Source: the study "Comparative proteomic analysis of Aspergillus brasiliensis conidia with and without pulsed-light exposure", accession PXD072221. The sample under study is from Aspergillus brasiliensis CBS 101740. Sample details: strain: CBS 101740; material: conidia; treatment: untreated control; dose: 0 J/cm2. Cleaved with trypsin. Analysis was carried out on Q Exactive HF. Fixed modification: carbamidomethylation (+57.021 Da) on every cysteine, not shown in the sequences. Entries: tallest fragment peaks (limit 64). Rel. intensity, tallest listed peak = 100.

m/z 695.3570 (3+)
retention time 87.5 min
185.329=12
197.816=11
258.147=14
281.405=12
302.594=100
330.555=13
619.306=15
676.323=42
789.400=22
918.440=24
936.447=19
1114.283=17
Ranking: {"ATGLEFFSTLVELGTNGAEK": 0.60}
Ions assigned:
185.329=12 ?
197.816=11 ?
258.147=14 y2-H2O
281.405=12 ?
302.594=100 ?
330.555=13 ?
619.306=15 b6
676.323=42 y7
789.400=22 y8
918.440=24 y9
936.447=19 b9-H2O
1114.283=17 ?